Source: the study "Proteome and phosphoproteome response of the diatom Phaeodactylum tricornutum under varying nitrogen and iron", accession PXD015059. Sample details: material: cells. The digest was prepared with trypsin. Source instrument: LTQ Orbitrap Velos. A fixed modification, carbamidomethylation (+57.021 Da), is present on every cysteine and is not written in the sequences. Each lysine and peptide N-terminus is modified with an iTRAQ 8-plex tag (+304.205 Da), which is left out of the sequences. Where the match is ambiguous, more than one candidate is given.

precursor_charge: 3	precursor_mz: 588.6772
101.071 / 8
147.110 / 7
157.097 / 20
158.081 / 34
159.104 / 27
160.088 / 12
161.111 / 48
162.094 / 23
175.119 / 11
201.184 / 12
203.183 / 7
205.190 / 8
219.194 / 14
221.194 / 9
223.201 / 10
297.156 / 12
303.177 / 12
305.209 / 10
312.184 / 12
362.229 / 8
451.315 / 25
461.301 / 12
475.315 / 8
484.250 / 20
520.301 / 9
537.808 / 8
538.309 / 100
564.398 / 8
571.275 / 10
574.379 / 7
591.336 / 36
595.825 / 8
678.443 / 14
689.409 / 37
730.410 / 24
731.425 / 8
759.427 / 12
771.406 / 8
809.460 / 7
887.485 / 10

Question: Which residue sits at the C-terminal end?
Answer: K = lysine.

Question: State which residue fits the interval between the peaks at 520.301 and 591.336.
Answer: The gap comes to 71.035. The residue that fits is alanine (A), residue mass 71.037.

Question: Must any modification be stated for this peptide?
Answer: Modifications to report: none.

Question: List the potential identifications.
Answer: SQAPAQAQNLK
ID confidence: 99%

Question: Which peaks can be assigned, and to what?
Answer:
451.32,y1
564.40,y2
678.44,y3
520.30,b2
591.34,b3
759.43,b5
887.49,b6
101.07,imm(Q)
305.21,whole tag

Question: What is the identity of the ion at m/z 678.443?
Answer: The ion observed at m/z 678.443 is y3. It represents the last 3 residues (NLK), charge 1+.

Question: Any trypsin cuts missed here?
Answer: No.